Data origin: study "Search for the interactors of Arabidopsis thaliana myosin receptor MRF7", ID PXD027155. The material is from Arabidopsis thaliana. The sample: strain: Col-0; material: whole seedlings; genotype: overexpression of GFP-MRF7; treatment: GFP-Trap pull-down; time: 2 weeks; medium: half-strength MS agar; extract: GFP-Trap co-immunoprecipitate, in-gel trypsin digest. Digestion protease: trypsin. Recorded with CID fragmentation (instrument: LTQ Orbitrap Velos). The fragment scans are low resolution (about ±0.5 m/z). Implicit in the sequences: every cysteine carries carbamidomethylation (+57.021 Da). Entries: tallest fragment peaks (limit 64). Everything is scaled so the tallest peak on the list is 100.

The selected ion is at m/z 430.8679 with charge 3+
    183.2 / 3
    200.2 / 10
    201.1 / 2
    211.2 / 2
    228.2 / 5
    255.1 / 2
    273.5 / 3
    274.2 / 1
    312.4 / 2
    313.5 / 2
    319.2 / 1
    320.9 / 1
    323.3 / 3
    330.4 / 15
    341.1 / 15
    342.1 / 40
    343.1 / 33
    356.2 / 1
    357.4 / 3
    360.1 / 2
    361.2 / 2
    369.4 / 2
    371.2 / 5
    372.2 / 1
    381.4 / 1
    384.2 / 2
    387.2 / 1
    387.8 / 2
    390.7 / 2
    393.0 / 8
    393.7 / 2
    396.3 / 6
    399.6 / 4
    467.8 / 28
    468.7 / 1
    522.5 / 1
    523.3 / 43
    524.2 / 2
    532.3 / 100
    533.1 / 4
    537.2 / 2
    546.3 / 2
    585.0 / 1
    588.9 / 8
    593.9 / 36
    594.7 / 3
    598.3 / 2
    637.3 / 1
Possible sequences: {"NLECDLHAYR": "99%"}
Modifications: only the fixed ones | Chemical formula: C54H83N17O18S | Calculated monoisotopic mass: 1289.5823 Da | Bonds covered: 5 of 9 | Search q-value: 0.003 | Residues whose order the peaks leave open: L6-R10
Annotation:
200.2 a2
228.2 b2
330.4 y5 2+
357.4 b3
387.8 y6 2+
467.8 y7 2+
523.3 y8-H2O 2+
532.3 y8 2+
588.9 y9 2+